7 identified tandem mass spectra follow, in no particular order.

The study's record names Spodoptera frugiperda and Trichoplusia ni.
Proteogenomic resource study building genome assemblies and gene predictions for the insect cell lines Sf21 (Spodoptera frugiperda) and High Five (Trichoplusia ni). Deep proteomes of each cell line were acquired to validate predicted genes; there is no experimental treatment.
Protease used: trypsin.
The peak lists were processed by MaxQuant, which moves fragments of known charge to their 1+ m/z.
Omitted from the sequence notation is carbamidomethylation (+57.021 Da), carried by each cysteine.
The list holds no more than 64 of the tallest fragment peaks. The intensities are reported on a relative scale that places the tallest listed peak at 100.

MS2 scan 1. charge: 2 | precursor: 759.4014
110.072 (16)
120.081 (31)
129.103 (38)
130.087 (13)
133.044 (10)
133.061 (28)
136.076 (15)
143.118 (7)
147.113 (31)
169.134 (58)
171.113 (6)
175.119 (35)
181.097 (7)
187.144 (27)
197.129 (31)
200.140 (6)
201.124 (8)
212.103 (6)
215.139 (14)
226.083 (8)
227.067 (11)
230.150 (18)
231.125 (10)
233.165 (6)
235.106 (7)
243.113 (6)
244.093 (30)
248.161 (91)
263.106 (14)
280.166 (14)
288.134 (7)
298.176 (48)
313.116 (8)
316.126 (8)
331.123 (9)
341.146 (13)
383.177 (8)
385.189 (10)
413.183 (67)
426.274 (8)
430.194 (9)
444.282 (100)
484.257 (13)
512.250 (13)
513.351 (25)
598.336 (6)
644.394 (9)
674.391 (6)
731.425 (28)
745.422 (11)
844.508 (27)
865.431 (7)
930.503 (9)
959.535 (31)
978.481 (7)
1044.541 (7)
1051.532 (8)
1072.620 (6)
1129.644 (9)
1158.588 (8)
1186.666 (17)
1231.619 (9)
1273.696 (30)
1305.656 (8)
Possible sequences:
1) DQSGGLDLSMPLKR via the M+1 peak | 90%
Intensity explained: 24%
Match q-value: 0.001
Measured neutral mass: 1516.788 Da (M+1 peak)
Fragment ions:
175.119	y1 +R
513.351	y4 +PLK
644.394	y5 +M
731.425	y6 +S
844.508	y7 +L
959.535	y8 +D
1072.620	y9 +L
1129.644	y10 +G
1186.666	y11 +G
1273.696	y12 +S
244.093	b2 +DQ
331.123	b3 +S
226.083	b2-H2O
227.067	b2-NH3
313.116	b3-H2O

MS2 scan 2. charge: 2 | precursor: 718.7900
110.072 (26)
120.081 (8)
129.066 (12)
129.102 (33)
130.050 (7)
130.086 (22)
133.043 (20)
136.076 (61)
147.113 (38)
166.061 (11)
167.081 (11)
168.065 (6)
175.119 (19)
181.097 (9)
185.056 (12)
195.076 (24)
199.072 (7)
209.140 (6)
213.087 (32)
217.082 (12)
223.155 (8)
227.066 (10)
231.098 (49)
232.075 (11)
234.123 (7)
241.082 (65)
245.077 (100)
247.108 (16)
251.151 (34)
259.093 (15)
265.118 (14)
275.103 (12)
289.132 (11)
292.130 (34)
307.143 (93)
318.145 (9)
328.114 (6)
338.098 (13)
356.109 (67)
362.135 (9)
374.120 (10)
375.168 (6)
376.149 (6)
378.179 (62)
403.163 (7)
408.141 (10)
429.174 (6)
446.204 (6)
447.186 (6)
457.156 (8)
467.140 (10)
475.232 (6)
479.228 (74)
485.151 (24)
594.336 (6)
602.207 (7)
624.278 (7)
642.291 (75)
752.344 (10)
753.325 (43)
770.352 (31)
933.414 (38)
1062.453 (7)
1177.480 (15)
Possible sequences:
1) EEDEYQYTACK via the M+1 peak | 99%
Intensity explained: 75%
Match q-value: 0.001
Measured neutral mass: 1435.565 Da (M+1 peak)
Fragment ions:
147.113	y1 +K
307.143	y2 +C
378.179	y3 +A
479.228	y4 +T
642.291	y5 +Y
770.352	y6 +Q
933.414	y7 +Y
1062.453	y8 +E
1177.480	y9 +D
259.093	b2 +EE
374.120	b3 +D
129.102	y1-H2O
130.086	y1-NH3
289.132	y2-H2O
624.278	y5-H2O
752.344	y6-H2O
753.325	y6-NH3
241.082	b2-H2O
356.109	b3-H2O
485.151	b4-H2O
231.098	a2
217.082	ED-CO internal
227.066	ED-H2O internal
232.075	AC internal
245.077	ED internal
247.108	YT-H2O internal
265.118	YT internal
292.130	YQ internal
408.141	DEY internal
133.043	imm C(cam)
136.076	imm Y

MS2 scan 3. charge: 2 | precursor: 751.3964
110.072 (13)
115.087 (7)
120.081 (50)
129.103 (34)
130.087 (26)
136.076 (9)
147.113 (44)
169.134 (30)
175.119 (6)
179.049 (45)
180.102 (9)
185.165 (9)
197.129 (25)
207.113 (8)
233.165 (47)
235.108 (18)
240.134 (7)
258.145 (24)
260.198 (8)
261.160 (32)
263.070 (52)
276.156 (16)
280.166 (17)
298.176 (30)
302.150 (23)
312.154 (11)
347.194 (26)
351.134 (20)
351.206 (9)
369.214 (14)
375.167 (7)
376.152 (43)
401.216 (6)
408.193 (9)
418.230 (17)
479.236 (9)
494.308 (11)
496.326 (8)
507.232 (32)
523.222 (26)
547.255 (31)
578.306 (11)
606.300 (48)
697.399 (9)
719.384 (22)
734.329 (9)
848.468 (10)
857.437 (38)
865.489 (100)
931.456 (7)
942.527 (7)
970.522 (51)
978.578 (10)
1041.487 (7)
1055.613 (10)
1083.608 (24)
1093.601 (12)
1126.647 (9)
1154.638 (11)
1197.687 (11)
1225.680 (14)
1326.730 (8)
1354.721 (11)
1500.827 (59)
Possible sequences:
1) FLM(+15.99)DLPASNHVLK via the M+1 peak | 99%
Intensity explained: 42%
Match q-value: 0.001
Protein: NTF2-related export protein (SFRICE_014942, A0A2H1WQ09)
Measured neutral mass: 1500.778 Da (M+1 peak)
Fragment ions:
147.113	y1 +K
260.198	y2 +L
496.326	y4 +HV
697.399	y6 +SN
865.489	y8 +PA
978.578	y9 +L
1093.601	y10 +D
261.160	b2 +FL
408.193	b3 +M(+15.99)
523.222	b4 +D
129.103	y1-H2O
130.087	y1-NH3
848.468	y8-NH3
233.165	a2
369.214	LPAS internal
376.152	LM(+15.99)D internal
507.232	PASNH internal
606.300	PASNHV internal
110.072	imm H
120.081	imm F

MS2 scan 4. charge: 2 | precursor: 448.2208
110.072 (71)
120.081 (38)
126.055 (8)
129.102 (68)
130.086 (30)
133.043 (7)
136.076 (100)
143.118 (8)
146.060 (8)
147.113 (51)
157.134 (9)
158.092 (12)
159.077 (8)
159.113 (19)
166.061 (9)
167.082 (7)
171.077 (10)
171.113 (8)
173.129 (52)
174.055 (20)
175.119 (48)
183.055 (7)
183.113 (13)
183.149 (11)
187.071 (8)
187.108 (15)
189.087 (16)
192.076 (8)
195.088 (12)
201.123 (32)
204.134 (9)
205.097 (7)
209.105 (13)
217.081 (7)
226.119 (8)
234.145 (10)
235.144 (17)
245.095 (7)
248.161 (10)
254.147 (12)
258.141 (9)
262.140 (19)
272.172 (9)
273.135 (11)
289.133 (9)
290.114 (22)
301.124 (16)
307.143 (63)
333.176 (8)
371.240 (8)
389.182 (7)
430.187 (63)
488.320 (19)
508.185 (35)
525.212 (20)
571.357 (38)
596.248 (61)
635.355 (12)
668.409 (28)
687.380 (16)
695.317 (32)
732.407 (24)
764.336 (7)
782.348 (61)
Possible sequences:
1) ISVAW(+31.99)CK | 90%
Intensity explained: 40%
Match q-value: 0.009
Measured neutral mass: 894.427 Da
Fragment ions:
147.113	y1 +K
307.143	y2 +C
525.212	y3 +W(+31.99)
596.248	y4 +A
695.317	y5 +V
782.348	y6 +S
201.123	b2 +IS
129.102	y1-H2O
130.086	y1-NH3
289.133	y2-H2O
290.114	y2-NH3
508.185	y3-NH3
764.336	y6-H2O
183.113	b2-H2O
173.129	a2
389.182	VAW(+31.99) internal
133.043	imm C(cam)

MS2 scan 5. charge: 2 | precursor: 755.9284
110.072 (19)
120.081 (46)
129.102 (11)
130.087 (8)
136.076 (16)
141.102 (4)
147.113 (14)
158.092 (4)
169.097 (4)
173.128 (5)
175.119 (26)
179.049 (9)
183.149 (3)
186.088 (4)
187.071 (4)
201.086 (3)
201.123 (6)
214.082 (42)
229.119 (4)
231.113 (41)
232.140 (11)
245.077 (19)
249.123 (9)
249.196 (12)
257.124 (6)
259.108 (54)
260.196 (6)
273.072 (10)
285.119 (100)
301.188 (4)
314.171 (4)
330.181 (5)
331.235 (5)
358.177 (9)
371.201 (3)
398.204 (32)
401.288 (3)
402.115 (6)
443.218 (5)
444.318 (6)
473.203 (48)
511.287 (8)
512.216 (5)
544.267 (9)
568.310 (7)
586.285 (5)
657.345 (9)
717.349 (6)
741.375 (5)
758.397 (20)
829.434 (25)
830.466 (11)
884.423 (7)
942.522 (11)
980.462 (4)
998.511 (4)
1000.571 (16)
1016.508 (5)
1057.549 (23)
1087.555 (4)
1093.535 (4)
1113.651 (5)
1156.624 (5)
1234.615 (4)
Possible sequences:
1) (+27.99)-GQALLGLGEAELAIK | 90%
Intensity explained: 34%
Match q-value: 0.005
Protein: peptidylprolyl isomerase (LOC118269798, A0A2H1W3B0)
Measured neutral mass: 1509.842 Da
Fragment ions:
147.113	y1 +K
260.196	y2 +I
331.235	y3 +A
444.318	y4 +L
830.466	y8
1000.571	y10 +GL
1113.651	y11 +L
214.082	b2 +(+27.99)-GQ
285.119	b3 +A
398.204	b4 +L
511.287	b5 +L
568.310	b6 +G
129.102	y1-H2O
130.087	y1-NH3
186.088	a2
257.124	a3
314.171	AEL internal

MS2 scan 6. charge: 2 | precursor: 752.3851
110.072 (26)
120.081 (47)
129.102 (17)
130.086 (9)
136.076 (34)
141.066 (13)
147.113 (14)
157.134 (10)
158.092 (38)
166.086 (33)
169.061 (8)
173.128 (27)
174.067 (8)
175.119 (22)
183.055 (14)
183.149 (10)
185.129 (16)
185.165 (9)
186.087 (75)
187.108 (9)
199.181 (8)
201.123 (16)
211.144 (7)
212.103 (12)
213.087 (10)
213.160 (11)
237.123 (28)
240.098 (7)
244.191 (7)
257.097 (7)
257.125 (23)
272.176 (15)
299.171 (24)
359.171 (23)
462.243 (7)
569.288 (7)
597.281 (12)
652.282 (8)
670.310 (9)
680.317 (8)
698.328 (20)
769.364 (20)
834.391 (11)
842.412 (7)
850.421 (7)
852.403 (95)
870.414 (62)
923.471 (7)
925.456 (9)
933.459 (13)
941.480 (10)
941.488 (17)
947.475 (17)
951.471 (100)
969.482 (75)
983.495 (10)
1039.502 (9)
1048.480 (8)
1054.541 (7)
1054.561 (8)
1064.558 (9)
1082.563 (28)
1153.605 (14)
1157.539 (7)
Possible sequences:
1) VSICHTATVIANAF | 99%
Intensity explained: 68%
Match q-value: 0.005
Protein: 26S proteasome non-ATPase regulatory subunit 1 (LOC118267453, A0A2H1W0Q6)
Measured neutral mass: 1502.756 Da
Fragment ions:
166.086	y1 +F
237.123	y2 +A
187.108	b2 +VS
597.281	b5 +ICH
698.328	b6 +T
769.364	b7 +A
870.414	b8 +T
969.482	b9 +V
1082.563	b10 +I
1153.605	b11 +A
680.317	b6-H2O
852.403	b8-H2O
951.471	b9-H2O
1064.558	b10-H2O
569.288	a5
941.488	a9
157.134	IA-CO internal
158.092	AN-CO internal
173.128	SI-CO internal
185.129	IA internal
185.165	VI-CO internal
186.087	AN internal
201.123	SI internal
213.160	VI internal
257.125	ANA internal
299.171	IAN internal
110.072	imm H
120.081	imm F

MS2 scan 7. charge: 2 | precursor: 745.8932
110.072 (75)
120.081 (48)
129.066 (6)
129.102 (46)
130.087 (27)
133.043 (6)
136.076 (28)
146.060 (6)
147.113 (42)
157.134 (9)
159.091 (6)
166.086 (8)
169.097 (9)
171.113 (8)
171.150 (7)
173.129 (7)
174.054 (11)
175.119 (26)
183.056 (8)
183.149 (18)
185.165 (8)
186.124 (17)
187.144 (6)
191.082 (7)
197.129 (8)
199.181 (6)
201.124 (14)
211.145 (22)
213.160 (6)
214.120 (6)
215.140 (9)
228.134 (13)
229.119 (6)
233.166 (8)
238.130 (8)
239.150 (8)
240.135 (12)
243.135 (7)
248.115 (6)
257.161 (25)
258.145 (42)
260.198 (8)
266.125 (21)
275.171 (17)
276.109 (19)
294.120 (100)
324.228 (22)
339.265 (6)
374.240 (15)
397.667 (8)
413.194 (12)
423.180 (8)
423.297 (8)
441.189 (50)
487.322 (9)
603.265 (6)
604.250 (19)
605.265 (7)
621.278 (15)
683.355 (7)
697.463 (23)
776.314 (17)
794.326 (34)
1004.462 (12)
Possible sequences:
1) QHFYW(+31.99)PLLVQK | 85%
Intensity explained: 57%
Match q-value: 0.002
Measured neutral mass: 1489.772 Da
Fragment ions:
147.113	y1 +K
275.171	y2 +Q
374.240	y3 +V
487.322	y4 +L
697.463	y6 +PL
266.125	b2 +QH
413.194	b3 +F
794.326	b5 +YW(+31.99)
397.667	b5^2
1004.462	b7 +PL
129.102	y1-H2O
130.087	y1-NH3
257.161	y2-H2O
258.145	y2-NH3
248.115	b2-H2O
776.314	b5-H2O
238.130	a2
183.149	PL-CO internal
185.165	LV-CO internal
211.145	PL internal
213.160	LV internal
228.134	VQ internal
324.228	PLL internal
423.297	PLLV internal
110.072	imm H
120.081	imm F
136.076	imm Y
159.091	imm W